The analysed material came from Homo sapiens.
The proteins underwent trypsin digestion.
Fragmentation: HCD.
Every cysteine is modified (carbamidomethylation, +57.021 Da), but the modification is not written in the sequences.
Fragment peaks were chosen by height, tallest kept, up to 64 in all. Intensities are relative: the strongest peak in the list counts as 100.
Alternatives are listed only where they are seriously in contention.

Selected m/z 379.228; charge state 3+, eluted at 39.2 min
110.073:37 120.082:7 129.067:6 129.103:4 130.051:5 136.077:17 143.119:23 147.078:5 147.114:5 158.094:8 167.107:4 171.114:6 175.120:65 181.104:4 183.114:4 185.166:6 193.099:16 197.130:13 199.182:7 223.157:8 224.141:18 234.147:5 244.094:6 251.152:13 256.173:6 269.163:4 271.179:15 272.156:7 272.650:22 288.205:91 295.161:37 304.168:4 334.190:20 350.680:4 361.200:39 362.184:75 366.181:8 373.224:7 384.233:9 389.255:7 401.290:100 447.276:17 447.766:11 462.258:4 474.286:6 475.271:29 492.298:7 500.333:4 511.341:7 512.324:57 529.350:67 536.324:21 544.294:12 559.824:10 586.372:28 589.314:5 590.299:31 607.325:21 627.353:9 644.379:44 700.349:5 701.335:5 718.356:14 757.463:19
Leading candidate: QLHLN[+0.9840]QLIR - 99%
Theoretical neutral mass: 1134.6509 Da
Cleavages seen: 7 of 8
Protein: DNA replication licensing factor MCM2 (MCM2, P49736)
Position in protein: 299-307
Neutral mass: 1134.662 Da
Fragment assignments: imm(H) 110.073 | y1-NH3 158.094 | y1 175.120 | b3-H2O^2 181.104 | internal LH-CO 223.157 | b2-H2O 224.141 | internal N[+0.9840]Q 244.094 | internal LH 251.152 | y2-NH3 271.179 | y2 288.205 | b5-H2O^2 295.161 | b5^2 304.168 | b3-H2O 361.200 | b3-NH3 362.184 | internal HLN[+0.9840] 366.181 | precursor-H2O^3 373.224 | y3 401.290 | y7^2 447.766 | b4-H2O 474.286 | b4-NH3 475.271 | b4 492.298 | y4-H2O 511.341 | y4-NH3 512.324 | y4 529.350 | b5-H2O 589.314 | b5-NH3 590.299 | b5 607.325 | y5-NH3 627.353 | y5 644.379 | b6-NH3 718.356 | y6 757.463